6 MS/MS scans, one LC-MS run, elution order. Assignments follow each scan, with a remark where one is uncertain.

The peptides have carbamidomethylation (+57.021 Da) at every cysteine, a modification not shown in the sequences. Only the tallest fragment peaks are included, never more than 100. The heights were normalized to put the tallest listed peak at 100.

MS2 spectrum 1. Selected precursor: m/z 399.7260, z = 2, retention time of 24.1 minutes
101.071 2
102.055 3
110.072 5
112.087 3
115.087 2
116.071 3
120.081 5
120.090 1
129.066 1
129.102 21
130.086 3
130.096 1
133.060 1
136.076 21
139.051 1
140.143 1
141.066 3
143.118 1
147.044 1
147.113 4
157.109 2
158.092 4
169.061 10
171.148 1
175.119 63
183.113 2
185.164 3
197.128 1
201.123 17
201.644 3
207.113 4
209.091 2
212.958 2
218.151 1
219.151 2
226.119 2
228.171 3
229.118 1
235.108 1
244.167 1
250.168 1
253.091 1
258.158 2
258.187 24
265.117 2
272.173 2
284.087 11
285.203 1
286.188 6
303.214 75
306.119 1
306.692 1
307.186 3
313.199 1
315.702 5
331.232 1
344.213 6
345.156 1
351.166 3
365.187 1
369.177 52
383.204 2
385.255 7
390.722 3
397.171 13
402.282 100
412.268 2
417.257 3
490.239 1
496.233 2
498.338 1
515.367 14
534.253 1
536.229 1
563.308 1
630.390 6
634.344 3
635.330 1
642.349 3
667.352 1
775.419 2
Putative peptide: [-18.0106]-EGDIVKR
How sure: medium, 70%
Also possible: [-18.0106]-EGDLVKR (very low, 15%)
What each peak is (top candidate):
- E immonium, 102.055
- R-NH3 immonium, 112.087
- a2, 141.066
- y1-H2O, 157.109
- y1-NH3, 158.092
- b2, 169.061
- y1, 175.119
- internal DI-CO, 201.123
- internal VK, 228.171
- internal DI, 229.118
- y4++, 258.187
- b3, 284.087
- y2-H2O, 285.203
- y2-NH3, 286.188
- y2, 303.214
- y5-H2O++, 306.692
- y5-NH3++, 307.186
- y5++, 315.702
- y6++, 344.213
- a4, 369.177
- y3-NH3, 385.255
- precursor-H2O++, 390.722
- b4, 397.171
- y3, 402.282
- y4-NH3, 498.338
- y4, 515.367
- y5, 630.390

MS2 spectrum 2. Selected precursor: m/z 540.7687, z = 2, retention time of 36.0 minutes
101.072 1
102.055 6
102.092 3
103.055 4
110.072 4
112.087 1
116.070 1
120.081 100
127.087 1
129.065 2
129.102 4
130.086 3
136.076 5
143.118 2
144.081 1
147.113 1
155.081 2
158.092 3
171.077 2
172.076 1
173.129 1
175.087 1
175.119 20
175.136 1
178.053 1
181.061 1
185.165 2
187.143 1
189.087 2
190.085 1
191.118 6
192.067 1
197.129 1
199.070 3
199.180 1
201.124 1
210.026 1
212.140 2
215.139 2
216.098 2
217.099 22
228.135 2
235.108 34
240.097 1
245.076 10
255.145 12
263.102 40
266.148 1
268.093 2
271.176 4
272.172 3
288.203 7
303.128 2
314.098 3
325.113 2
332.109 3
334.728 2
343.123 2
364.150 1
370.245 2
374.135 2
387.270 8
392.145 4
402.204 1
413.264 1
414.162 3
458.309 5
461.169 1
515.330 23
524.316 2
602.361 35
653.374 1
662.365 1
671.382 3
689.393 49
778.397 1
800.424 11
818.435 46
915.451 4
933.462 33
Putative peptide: FDESSGAVLR
How sure: high, 99%
What each peak is:
- internal GA-CO, 101.072
- E immonium, 102.055
- R-NH3 immonium, 112.087
- F immonium, 120.081
- internal GA, 129.065
- y1-NH3, 158.092
- y1, 175.119
- internal SGA, 216.098
- internal GAV, 228.135
- a2, 235.108
- internal DE, 245.076
- b2, 263.102
- y2-NH3, 271.176
- y2, 288.203
- internal SSGA, 303.128
- internal DES-H2O, 314.098
- internal DES, 332.109
- a3, 364.150
- y3-NH3, 370.245
- b3-H2O, 374.135
- y3, 387.270
- b3, 392.145
- y4, 458.309
- b4-H2O, 461.169
- y5, 515.330
- y6, 602.361
- y7-H2O, 671.382
- y7, 689.393
- y8-H2O, 800.424
- y8, 818.435
- y9-H2O, 915.451
- y9, 933.462

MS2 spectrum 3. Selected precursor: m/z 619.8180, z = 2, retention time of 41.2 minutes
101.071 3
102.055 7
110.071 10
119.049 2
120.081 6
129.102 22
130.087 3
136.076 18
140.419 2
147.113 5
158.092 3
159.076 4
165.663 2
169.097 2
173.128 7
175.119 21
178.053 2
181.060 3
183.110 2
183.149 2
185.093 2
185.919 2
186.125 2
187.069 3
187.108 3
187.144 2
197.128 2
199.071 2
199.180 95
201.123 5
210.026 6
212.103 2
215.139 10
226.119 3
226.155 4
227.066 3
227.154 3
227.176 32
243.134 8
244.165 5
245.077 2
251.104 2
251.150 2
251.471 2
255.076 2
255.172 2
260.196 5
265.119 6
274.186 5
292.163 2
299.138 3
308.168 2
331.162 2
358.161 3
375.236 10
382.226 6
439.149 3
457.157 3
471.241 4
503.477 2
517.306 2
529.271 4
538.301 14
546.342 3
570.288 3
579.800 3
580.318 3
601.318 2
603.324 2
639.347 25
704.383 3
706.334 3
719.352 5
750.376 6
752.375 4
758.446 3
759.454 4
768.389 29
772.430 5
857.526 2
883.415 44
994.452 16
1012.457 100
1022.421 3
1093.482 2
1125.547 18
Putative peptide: LLEDETYTVR
How sure: high, 99%
What each peak is:
- E immonium, 102.055
- Y immonium, 136.076
- y1-NH3, 158.092
- internal TV-CO, 173.128
- y1, 175.119
- a2, 199.180
- internal TV, 201.123
- internal LE-CO, 215.139
- internal ED-H2O, 227.066
- b2, 227.176
- internal LE, 243.134
- internal ED, 245.077
- internal TY, 265.119
- y2, 274.186
- internal LED, 358.161
- y3, 375.236
- b4, 471.241
- y4, 538.301
- y5, 639.347
- y6-H2O, 750.376
- y6, 768.389
- y7, 883.415
- y8-H2O, 994.452
- y8, 1012.457
- y9, 1125.547

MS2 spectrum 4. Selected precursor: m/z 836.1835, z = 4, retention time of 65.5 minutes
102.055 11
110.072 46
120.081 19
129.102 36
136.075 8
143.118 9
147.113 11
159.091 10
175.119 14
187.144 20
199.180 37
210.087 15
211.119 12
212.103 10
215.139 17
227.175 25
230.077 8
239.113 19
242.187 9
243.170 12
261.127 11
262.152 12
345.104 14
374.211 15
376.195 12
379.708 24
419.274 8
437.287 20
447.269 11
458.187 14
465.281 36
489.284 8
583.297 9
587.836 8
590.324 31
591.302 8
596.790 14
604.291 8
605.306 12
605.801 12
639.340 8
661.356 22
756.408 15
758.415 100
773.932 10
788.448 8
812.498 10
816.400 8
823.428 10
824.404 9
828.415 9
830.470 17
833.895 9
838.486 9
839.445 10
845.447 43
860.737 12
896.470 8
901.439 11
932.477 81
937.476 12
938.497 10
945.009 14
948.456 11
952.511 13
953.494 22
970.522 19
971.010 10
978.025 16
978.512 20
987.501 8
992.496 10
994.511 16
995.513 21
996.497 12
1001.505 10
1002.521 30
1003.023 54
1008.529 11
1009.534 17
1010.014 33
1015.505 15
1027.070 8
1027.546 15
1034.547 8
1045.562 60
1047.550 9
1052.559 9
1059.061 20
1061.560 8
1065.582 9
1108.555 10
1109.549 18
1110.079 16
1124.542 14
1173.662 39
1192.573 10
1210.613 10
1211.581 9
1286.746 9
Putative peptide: IITHP[+15.9949]NFNGNTLDNDIM[+15.9949]LIKLSSPATLNSR
How sure: medium, 65%
What each peak is:
- H immonium, 110.072
- F immonium, 120.081
- y1, 175.119
- internal IT-CO, 187.144
- a2, 199.180
- internal TH-CO, 211.119
- internal IT, 215.139
- b2, 227.175
- internal DN, 230.077
- internal TH, 239.113
- internal IK, 242.187
- internal IM[+15.9949], 261.127
- y2, 262.152
- internal DND, 345.104
- internal IM[+15.9949]L, 374.211
- y3, 376.195
- y7++, 379.708
- a4, 437.287
- b4-H2O, 447.269
- internal LDND, 458.187
- b4, 465.281
- y4, 489.284
- y5, 590.324
- b11-H2O++, 604.291
- y6, 661.356
- y7, 758.415
- y14++, 773.932
- y8-NH3, 828.415
- y15++, 830.470
- b7, 839.445
- y8, 845.447
- y9, 932.477
- y17++, 945.009
- b8, 953.494
- y18-CH4SO++, 970.522
- b9-H2O, 992.496
- y18++, 1002.521
- y18++ 13C, 1003.023
- y19-CH4SO++, 1027.070
- b28+++, 1027.546
- y10, 1045.562
- y19++, 1059.061
- b10, 1124.542
- y11, 1173.662
- y12, 1286.746

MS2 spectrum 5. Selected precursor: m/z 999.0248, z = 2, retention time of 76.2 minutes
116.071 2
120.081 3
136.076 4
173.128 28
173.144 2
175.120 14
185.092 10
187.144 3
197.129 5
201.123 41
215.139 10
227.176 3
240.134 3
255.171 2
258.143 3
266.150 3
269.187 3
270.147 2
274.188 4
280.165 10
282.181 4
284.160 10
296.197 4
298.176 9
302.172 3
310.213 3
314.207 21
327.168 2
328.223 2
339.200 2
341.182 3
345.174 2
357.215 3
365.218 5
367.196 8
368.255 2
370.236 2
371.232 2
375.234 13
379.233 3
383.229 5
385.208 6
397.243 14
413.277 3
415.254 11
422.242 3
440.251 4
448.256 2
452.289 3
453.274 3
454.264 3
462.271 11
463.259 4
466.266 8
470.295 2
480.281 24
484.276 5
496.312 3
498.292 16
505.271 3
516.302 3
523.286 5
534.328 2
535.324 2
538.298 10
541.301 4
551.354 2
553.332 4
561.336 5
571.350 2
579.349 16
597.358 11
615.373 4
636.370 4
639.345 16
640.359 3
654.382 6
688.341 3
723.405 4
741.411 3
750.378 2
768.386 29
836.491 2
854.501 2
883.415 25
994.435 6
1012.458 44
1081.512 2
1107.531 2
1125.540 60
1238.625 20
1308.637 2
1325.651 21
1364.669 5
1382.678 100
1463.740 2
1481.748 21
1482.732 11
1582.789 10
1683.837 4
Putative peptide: SLLTTVGSLLEDETYTVR
How sure: high, 99%
What each peak is:
- Y immonium, 136.076
- a2, 173.128
- y1, 175.120
- internal LT-CO, 187.144
- internal LT-H2O, 197.129
- b2, 201.123
- internal LT, 215.139
- internal LL, 227.176
- internal TVG-H2O, 240.134
- internal TVG, 258.143
- y2, 274.188
- internal TTV-H2O, 284.160
- b3-H2O, 296.197
- internal TTV, 302.172
- internal LLT-H2O, 310.213
- b3, 314.207
- internal LLT, 328.223
- internal TVGS, 345.174
- internal VGSL, 357.215
- y3, 375.234
- b4-H2O, 397.243
- b4, 415.254
- b5-H2O, 498.292
- b5, 516.302
- y4, 538.298
- b6-H2O, 597.358
- b6, 615.373
- y5, 639.345
- b7-H2O, 654.382
- b8-H2O, 741.411
- y6-H2O, 750.378
- y6, 768.386
- b9-H2O, 854.501
- y7, 883.415
- y8, 1012.458
- y9-H2O, 1107.531
- y9, 1125.540
- y10, 1238.625
- y11-NH3, 1308.637
- y11, 1325.651
- y12-H2O, 1364.669
- y12, 1382.678
- y13-H2O, 1463.740
- y13, 1481.748
- y14, 1582.789
- y15, 1683.837

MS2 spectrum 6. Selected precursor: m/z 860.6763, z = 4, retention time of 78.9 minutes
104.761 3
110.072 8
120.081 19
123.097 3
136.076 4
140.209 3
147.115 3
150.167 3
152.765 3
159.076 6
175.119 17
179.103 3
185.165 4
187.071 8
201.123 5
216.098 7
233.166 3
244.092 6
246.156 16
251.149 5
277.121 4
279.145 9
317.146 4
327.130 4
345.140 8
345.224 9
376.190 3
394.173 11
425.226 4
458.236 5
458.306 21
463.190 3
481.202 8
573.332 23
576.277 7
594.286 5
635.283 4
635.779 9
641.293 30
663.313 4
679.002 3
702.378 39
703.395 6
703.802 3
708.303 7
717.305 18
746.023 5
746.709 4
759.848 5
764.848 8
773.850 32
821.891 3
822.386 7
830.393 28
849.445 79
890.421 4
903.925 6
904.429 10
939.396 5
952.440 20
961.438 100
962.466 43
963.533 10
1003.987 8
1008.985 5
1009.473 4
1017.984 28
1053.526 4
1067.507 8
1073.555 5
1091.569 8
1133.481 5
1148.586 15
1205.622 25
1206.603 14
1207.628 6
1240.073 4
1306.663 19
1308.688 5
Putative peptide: [+27.9949]-LHDSISEEGHHYLIFDLVTGGELFEDIVAR
How sure: medium, 80%
What each peak is:
- H immonium, 110.072
- F immonium, 120.081
- Y immonium, 136.076
- internal TG, 159.076
- y1, 175.119
- internal EG, 187.071
- internal SI, 201.123
- internal TGG, 216.098
- internal GGE, 244.092
- y2, 246.156
- a2, 251.149
- b2, 279.145
- internal TGGE, 345.140
- y3, 345.224
- b3, 394.173
- y7++, 425.226
- y4, 458.306
- b4-H2O, 463.190
- b4, 481.202
- y5, 573.332
- b5-H2O, 576.277
- b5, 594.286
- b11++, 635.779
- b16+++, 641.293
- b6-H2O, 663.313
- y6, 702.378
- b12-H2O++, 708.303
- b12++, 717.305
- b13-H2O++, 764.848
- b13++, 773.850
- b14++, 830.393
- y7, 849.445
- b15++, 903.925
- b15++ 13C, 904.429
- b8, 939.396
- b16-H2O++, 952.440
- b16++, 961.438
- b17-H2O++, 1008.985
- b17++, 1017.984
- b18++, 1067.507
- y9-H2O, 1073.555
- y9, 1091.569
- b10, 1133.481
- y10, 1148.586
- y11, 1205.622
- y12, 1306.663

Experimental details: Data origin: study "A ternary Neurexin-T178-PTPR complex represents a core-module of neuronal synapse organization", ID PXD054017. The study's record names Mus musculus and Rattus norvegicus. The digestion used trypsin.